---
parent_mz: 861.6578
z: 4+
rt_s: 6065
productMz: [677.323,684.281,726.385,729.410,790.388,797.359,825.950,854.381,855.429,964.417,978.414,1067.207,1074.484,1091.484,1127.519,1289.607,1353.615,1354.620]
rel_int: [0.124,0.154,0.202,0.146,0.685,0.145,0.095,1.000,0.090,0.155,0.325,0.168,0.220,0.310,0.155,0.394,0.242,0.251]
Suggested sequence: YDAQTDAVNIIFQNVVQGNPESSVGLM[Oxidation]SM[Oxidation]AGR
P(correct): 0.60
Fragment assignments:
* 677.323 = y13^2
* 684.281 = y6
* 790.388 = y8-CH4SO
* 797.359 = y7
* 854.381 = y8
* 978.414 = b9
* 1074.484 = b10-NH3
* 1091.484 = b10
* 1127.519 = y11
* 1289.607 = y13-CH4SO
* 1353.615 = y13
* 1354.620 = y13+i

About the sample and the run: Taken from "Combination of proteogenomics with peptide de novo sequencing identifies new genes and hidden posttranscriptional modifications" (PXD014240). The material is from Sordaria macrospora. Sample conditions: strain: R19027 (wild type); genotype: wild type; genome: PRJNA391581; material: mycelium; time: 7 days; medium: BMM liquid medium; method: trypsin digestion, pH 8. Protein cleavage by trypsin.